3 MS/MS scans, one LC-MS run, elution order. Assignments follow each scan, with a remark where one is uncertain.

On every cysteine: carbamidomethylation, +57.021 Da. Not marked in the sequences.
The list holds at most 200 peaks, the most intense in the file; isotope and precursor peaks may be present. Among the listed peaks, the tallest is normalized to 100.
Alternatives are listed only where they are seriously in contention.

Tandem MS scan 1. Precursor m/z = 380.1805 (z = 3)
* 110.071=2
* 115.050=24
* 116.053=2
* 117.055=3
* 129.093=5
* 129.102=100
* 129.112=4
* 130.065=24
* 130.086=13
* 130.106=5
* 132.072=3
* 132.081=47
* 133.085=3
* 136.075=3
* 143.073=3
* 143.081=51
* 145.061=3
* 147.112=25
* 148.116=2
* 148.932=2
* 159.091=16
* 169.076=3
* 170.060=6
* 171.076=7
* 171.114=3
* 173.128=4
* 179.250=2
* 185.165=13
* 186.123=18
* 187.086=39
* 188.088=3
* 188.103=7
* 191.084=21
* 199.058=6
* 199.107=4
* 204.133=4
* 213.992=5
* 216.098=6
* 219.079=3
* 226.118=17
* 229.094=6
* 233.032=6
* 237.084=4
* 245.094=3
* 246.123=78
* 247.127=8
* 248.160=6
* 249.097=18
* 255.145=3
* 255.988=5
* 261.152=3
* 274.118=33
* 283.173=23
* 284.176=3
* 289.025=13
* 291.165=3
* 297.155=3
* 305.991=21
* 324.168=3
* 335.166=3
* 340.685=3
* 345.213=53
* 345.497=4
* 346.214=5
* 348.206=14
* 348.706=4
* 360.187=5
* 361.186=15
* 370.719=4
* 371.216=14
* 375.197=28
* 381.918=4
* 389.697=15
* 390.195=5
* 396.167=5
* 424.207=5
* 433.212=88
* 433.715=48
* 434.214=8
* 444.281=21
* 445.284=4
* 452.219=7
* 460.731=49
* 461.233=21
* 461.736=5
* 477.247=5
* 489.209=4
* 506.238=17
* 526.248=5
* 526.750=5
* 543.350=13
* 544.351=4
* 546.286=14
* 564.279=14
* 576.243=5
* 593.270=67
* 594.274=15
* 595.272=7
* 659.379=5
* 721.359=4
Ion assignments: y1 (147.112), y2 (261.152), y4 (375.197), y4(2+) (188.103), y5 (506.238), y6 (593.270), y7 (721.359), y7(2+) (361.186), y8(2+) (389.697), y9(2+) (433.212), y10(2+) (526.248), b2 (274.118), y1-H2O (129.102), y1-NH3 (130.086), y5-NH3 (489.209), y6-NH3 (576.243), y9-H2O(2+) (424.207), a2 (246.123), int GGN (229.094), int SGKS (360.187), immonium W (159.091), y1 13C (148.116), a2 13C (247.127), y8(2+) 13C (390.195), y9(2+) 13C (433.715), y9(2+) 13C2 (434.214), y10(2+) 13C (526.750), y6 13C (594.274)
Candidate: SWSGKSMGGNK, probability 0.99

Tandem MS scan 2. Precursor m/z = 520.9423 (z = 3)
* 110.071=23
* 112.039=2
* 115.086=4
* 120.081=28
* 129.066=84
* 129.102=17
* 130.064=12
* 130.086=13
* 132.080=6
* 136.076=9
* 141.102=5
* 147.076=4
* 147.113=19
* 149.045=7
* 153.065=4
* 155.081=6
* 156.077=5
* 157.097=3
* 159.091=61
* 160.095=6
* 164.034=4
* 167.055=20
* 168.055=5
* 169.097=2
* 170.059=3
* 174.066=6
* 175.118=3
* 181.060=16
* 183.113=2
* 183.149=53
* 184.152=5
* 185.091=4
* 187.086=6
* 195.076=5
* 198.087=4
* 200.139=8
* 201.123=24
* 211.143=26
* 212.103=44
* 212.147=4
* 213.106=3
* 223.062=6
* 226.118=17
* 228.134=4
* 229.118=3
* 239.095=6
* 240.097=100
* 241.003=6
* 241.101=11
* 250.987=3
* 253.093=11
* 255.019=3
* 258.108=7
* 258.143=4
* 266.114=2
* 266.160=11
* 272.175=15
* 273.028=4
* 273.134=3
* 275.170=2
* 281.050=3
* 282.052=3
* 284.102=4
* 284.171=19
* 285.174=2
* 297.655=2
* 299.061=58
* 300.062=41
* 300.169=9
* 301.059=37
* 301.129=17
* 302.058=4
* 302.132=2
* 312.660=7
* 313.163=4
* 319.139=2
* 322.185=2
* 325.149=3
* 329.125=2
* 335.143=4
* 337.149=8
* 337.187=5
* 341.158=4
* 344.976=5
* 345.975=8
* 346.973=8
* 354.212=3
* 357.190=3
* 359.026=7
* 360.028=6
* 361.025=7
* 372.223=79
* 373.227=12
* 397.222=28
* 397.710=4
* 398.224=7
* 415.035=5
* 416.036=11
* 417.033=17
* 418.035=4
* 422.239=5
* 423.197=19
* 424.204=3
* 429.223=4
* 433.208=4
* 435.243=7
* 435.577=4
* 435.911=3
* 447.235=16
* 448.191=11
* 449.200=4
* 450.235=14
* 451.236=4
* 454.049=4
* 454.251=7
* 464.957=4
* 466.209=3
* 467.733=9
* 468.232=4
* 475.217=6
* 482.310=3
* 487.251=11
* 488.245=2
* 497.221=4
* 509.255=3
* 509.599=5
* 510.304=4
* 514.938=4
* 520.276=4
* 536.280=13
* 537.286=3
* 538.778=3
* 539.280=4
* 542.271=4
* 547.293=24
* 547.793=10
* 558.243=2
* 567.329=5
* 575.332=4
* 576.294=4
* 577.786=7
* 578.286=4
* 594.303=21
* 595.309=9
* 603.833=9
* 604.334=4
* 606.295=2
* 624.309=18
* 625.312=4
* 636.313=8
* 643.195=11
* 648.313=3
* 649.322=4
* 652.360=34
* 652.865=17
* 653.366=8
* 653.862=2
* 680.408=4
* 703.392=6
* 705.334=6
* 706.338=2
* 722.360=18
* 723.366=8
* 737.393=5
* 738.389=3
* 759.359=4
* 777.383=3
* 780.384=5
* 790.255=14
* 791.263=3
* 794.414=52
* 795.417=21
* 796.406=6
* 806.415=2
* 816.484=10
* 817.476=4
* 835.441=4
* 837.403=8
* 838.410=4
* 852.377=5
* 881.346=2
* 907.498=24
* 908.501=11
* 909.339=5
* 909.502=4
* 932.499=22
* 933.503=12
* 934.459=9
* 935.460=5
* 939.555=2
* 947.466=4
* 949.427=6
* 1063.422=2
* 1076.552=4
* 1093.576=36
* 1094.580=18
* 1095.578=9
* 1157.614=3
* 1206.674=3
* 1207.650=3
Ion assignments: y1 (147.113), y2 (275.170), y3 (372.223), y4 (487.251), y5 (624.309), y5(2+) (312.660), y6 (737.393), y7 (794.414), y7(2+) (397.710), y8 (907.498), y8(2+) (454.251), y9 (1093.576), y9(2+) (547.293), y10(2+) (603.833), y11(2+) (652.360), y11(3+) (435.243), b2 (258.108), y1-H2O (129.102), y1-NH3 (130.086), y2-NH3 (258.143), y3-H2O (354.212), y5-H2O (606.295), y7-NH3 (777.383), y9-NH3 (1076.552), y9-NH3(2+) (538.778), b2-H2O (240.097), b3-H2O (337.149), b4-H2O (450.235), b5-H2O (636.313), b7-H2O (806.415), precursor-H2O(3+) (514.938), int WIG (357.190), int PIW (397.222), int GLHD (423.197), int PIWI (510.304), int PIWIG (567.329), int PIWIGL (680.408), immonium H (110.071), immonium W (159.091), immonium W 13C (160.095), b2-H2O 13C (241.101), y5(2+) 13C (313.163), y3 13C (373.227), int PIW 13C (398.224), y11(3+) 13C (435.577), y11(3+) 13C2 (435.911), b4-H2O 13C (451.236), y9-NH3(2+) 13C (539.280), y9(2+) 13C (547.793), y10(2+) 13C (604.334), y5 13C (625.312), y11(2+) 13C (652.865), y11(2+) 13C2 (653.366), y6 13C (738.389), y7 13C (795.417), y8 13C (908.501), y8 13C2 (909.502), y9 13C (1094.580), y9 13C2 (1095.578)
Candidate: [Acetyl]-SQPIWIGLHDPQK, probability 0.99

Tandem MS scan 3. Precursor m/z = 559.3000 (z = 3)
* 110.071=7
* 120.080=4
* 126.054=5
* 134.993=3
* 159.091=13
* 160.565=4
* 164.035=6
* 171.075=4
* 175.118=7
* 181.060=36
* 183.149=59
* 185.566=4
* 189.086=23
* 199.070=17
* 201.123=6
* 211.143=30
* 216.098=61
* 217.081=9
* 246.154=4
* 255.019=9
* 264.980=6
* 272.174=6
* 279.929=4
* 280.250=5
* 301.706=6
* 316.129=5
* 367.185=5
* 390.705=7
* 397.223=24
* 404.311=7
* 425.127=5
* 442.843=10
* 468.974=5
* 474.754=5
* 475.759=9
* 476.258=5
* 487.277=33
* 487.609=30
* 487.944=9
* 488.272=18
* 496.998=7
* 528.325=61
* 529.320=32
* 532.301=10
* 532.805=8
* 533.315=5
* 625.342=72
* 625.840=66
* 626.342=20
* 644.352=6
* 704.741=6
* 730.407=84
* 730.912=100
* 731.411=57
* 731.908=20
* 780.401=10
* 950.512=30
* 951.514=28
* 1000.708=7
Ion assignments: y1 (175.118), y4 (528.325), y6 (780.401), y6(2+) (390.705), y8 (950.512), y8(2+) (475.759), y9(2+) (532.301), y10(2+) (625.342), y12(2+) (730.407), y12(3+) (487.277), b2 (217.081), b2-H2O (199.070), a2 (189.086), int PIW (397.223), immonium H (110.071), immonium W (159.091), y8(2+) 13C (476.258), y12(3+) 13C (487.609), y12(3+) 13C2 (487.944), y9(2+) 13C (532.805), y10(2+) 13C (625.840), y10(2+) 13C2 (626.342), y12(2+) 13C (730.912), y12(2+) 13C2 (731.411), y12(2+) 13C3 (731.908), y8 13C (951.514)
Candidate: SQ[Deamidated]PIWIGLHDPQKR, probability 0.80 / SQPIWIGLHDPQKR with an M+1 precursor, probability 0.20
Deamidation and a 13C precursor both add about 1 Da.

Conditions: Species sampled: Homo sapiens. The protease used was trypsin. Peptide fragmentation: HCD.